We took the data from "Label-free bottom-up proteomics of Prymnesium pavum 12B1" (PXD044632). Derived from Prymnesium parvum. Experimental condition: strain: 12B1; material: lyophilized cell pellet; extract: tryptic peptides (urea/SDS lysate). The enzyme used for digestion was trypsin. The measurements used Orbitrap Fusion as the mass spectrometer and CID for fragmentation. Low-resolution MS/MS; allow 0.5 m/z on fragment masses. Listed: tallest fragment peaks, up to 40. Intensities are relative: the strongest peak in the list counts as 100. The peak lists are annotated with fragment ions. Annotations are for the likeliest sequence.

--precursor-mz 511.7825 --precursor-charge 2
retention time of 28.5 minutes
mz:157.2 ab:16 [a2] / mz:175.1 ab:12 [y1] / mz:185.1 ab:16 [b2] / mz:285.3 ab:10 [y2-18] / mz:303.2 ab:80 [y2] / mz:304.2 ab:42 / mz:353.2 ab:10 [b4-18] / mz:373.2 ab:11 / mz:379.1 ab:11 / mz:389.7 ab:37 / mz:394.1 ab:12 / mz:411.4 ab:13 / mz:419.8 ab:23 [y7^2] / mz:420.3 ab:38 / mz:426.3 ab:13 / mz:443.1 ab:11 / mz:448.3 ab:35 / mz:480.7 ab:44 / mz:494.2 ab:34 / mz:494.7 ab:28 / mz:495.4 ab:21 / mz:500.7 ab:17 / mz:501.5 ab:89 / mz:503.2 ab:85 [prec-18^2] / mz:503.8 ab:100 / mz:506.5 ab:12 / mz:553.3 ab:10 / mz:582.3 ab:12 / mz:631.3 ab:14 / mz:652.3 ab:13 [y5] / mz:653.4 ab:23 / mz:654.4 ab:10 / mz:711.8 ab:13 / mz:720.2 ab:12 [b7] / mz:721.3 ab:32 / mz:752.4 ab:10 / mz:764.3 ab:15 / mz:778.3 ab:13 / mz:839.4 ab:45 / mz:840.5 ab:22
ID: ALSVAYDKR
Est. probability: 0.98
Other candidates: none close
Theoretical neutral mass: 1021.5556 Da
Precursor mass error: -5.1 ppm
Share of listed intensity explained: 26%
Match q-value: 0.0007
Measured neutral mass: 1021.550 Da